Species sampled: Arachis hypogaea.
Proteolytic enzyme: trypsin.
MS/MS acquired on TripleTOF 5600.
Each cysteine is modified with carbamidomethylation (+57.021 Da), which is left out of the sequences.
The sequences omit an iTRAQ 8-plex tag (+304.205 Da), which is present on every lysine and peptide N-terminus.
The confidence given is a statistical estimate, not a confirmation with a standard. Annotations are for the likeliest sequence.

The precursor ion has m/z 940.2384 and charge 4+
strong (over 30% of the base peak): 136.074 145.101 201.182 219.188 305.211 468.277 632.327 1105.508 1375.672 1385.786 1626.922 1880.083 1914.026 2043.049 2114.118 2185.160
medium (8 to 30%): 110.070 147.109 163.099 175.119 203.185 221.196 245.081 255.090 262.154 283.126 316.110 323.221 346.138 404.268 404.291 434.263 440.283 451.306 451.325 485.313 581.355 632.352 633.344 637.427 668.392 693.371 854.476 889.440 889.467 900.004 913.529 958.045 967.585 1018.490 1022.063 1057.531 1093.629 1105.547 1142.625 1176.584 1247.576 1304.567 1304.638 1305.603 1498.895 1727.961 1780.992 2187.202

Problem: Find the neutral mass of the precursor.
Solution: Taking the proton mass 1.00728 off the m/z and then multiplying by 4 gives 3756.924 Da.

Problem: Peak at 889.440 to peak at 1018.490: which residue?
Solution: Subtraction gives 129.050, which matches the residue mass of glutamate (E) (129.043).

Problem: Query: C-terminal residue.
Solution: R (arginine).

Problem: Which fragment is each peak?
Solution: 175.119: y1+ | 632.327: y5+ | 889.440: y8+ | 1018.490: y9+ | 1105.508: y10+ | 1247.576: y12+ | 1375.672: y14+ | 434.263: b1+ | 1385.786: b10+ | 1626.922: b12+ | 1727.961: b13+ | 900.004: b14++ | 1914.026: b15+ | 2043.049: b16+ | 2114.118: b17+ | 2185.160: b18+ | 1142.625: b19++ | 1780.992: b14-H2O+

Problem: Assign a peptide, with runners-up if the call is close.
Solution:
* ELAANRPLSELQTADEAAVVAGAASEAADQTVER (high)

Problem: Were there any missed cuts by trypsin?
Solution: Missed cleavages: none.

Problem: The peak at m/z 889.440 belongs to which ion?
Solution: The signal at m/z 889.440 is annotated y8+: the last 8 residues (AADQTVER), charge 1+.

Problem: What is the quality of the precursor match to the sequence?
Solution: The mass error is +4.6 ppm, as the calculated m/z is 940.2341.

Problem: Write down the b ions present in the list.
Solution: b1, b10, b12, b13, b14, b15, b16, b17, b18 and b19.